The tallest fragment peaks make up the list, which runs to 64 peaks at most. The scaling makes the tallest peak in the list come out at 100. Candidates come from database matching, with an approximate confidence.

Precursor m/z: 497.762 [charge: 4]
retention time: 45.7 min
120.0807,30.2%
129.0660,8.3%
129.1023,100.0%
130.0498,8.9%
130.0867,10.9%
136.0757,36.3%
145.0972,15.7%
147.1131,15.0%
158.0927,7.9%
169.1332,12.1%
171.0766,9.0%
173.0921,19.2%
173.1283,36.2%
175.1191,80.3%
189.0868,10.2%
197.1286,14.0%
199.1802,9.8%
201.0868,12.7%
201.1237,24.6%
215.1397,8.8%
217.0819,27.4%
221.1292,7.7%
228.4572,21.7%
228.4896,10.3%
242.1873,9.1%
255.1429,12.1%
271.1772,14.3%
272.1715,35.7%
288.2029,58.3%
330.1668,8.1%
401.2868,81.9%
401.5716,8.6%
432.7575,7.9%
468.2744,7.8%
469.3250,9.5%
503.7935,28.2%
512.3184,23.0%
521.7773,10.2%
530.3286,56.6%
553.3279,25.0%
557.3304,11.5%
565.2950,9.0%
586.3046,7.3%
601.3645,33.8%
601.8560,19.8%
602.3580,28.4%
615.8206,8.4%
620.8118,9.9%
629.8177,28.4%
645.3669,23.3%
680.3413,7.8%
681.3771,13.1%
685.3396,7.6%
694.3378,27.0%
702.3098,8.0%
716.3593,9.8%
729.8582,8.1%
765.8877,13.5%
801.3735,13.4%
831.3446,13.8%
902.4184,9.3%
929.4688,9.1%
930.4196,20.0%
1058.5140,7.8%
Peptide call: TDIKVVDRDSEEAEIIR [0.99]
Modified residues: none
Matched intensity: 45%
Protein match: Poly [ADP-ribose] polymerase 1 (PARP1, P09874)
Organism: Homo sapiens
Annotated peaks:
120.0807,30.2% = unassigned
129.0660,8.3% = unassigned
129.1023,100.0% = unassigned
130.0498,8.9% = unassigned
130.0867,10.9% = unassigned
136.0757,36.3% = unassigned
145.0972,15.7% = unassigned
147.1131,15.0% = unassigned
158.0927,7.9% = y1-NH3
169.1332,12.1% = unassigned
171.0766,9.0% = unassigned
173.0921,19.2% = int. EA-CO
173.1283,36.2% = unassigned
175.1191,80.3% = y1
189.0868,10.2% = a2
197.1286,14.0% = unassigned
199.1802,9.8% = unassigned
201.0868,12.7% = int. EA
201.1237,24.6% = unassigned
215.1397,8.8% = unassigned
217.0819,27.4% = b2
221.1292,7.7% = unassigned
228.4572,21.7% = unassigned
228.4896,10.3% = unassigned
242.1873,9.1% = int. IK
255.1429,12.1% = unassigned
271.1772,14.3% = y2-NH3
272.1715,35.7% = unassigned
288.2029,58.3% = y2
330.1668,8.1% = b3
401.2868,81.9% = y3
401.5716,8.6% = unassigned
432.7575,7.9% = unassigned
468.2744,7.8% = unassigned
469.3250,9.5% = unassigned
503.7935,28.2% = unassigned
512.3184,23.0% = y4-H2O
521.7773,10.2% = b9²⁺
530.3286,56.6% = y4
553.3279,25.0% = unassigned
557.3304,11.5% = b5
565.2950,9.0% = b10²⁺
586.3046,7.3% = unassigned
601.3645,33.8% = y5
601.8560,19.8% = unassigned
602.3580,28.4% = unassigned
615.8206,8.4% = unassigned
620.8118,9.9% = b11-H2O²⁺
629.8177,28.4% = b11²⁺
645.3669,23.3% = unassigned
680.3413,7.8% = unassigned
681.3771,13.1% = unassigned
685.3396,7.6% = b12-H2O²⁺
694.3378,27.0% = b12²⁺
702.3098,8.0% = unassigned
716.3593,9.8% = y12²⁺
729.8582,8.1% = b13²⁺
765.8877,13.5% = y13²⁺
801.3735,13.4% = unassigned
831.3446,13.8% = unassigned
902.4184,9.3% = unassigned
929.4688,9.1% = unassigned
930.4196,20.0% = unassigned
1058.5140,7.8% = unassigned

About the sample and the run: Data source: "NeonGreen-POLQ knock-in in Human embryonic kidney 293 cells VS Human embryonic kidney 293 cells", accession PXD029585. organism=Homo sapiens. Conditions of this sample: strain: HEK-293T; material: nuclear extract; extract: mNeonGreen-Trap immunoprecipitation. The digestion used trypsin. The measurements used Orbitrap Exploris 480 as the mass spectrometer and HCD for fragmentation.